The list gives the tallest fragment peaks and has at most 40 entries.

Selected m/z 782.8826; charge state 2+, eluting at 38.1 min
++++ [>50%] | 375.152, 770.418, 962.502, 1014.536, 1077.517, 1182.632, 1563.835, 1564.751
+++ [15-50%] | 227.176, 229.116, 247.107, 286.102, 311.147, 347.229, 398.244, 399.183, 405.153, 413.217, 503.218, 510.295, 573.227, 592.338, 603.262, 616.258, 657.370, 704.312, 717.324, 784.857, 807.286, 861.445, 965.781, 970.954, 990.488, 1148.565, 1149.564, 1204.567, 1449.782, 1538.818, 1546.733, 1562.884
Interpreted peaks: y3 (347.23); y4 (510.30); y5 (657.37); y7 (861.45); y8 (962.50); y9 (1077.52); y10 (1148.57); b2 (229.12); b6 (603.26); b7 (704.31); y13-H2O 2+ (717.32); b4-H2O (399.18); p (1564.75); internal N(+0.98)STA (375.15); y10 iso1 (1149.56)
Interpretation: LN(+0.98)STADTGFFYVTK, 0.98
Formula: C72H105N15O24
Monoisotopic mass: 1563.7457 Da
Mass error: +3.2 ppm
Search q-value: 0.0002
Organism: Caulobacter vibrioides
Observed mass: 1563.751 Da

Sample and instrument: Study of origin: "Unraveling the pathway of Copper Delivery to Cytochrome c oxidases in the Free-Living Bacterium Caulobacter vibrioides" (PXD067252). The sample material stems from Caulobacter vibrioides NA1000. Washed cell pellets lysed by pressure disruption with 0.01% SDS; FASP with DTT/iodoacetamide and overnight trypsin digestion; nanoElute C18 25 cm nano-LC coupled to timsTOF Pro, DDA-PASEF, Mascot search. The sample: strain: NA1000; material: whole cells. Proteolytic enzyme: trypsin. The mass spectrometer was timsTOF Pro.